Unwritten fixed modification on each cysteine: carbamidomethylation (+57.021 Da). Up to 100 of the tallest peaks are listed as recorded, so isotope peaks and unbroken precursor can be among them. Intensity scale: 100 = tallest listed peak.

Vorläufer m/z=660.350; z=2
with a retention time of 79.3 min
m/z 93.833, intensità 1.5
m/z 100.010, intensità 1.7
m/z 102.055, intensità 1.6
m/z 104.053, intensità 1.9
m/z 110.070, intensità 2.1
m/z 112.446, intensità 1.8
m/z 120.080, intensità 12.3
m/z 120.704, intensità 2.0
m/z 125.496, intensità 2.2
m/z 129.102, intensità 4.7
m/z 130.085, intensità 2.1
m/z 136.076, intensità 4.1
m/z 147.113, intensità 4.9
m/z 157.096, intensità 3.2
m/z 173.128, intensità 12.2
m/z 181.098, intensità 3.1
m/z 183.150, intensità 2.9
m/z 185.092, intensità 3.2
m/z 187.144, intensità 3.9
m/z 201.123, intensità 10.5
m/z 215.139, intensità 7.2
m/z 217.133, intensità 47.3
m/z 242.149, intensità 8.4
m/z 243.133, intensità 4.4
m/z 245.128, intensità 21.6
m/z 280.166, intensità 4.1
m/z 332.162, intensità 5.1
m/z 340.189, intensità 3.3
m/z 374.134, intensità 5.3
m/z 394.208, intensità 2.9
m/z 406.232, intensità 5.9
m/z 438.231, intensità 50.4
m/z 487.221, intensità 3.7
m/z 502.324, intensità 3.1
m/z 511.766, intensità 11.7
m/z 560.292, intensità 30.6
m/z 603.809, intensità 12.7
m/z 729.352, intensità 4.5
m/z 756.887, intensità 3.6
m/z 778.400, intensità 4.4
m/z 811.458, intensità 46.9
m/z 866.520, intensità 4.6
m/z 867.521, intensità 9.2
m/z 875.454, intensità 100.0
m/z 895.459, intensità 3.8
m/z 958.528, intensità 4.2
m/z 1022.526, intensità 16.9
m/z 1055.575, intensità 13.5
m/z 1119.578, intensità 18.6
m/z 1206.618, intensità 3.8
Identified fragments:
147.113: y1
502.324: y4
778.400: y6
875.454: y7
438.231: y7²⁺
1022.526: y8
511.766: y8²⁺
1119.578: y9
560.292: y9²⁺
1206.618: y10
603.809: y10²⁺
201.123: b2
129.102: y1-H2O
130.085: y1-NH3
811.458: y7-CH4SO
406.232: y7-CH4SO²⁺
958.528: y8-CH4SO
1055.575: y9-CH4SO
280.166: b3-H2O
173.128: a2
157.096: SP-CO internal
185.092: SP internal
215.139: EL-CO internal
217.133: PF-CO internal
243.133: EL internal
245.128: PF internal
332.162: SPF internal
487.221: PM(ox)EL internal
729.352: PM(ox)ELLE internal
102.055: immonium E
104.053: immonium M
120.080: immonium F
ID: ISPFPM(ox)ELLEK (confident)
Molecular formula: C61H98N12O18S | Calculated monoisotopic mass: 1318.6843 Da | Share of listed intensity explained: 88% | Cleavages seen: 7 of 10 | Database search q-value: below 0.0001 | Stretches of unproven order: M6-E7, L8-E10

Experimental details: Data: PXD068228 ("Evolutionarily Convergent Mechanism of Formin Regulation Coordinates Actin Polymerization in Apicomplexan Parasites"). The sample analysed here came from Toxoplasma gondii ME49. The sample: strain: ME49; extract: in-gel tryptic digest. Cleavage enzyme: trypsin. Acquisition instrument: Orbitrap Eclipse.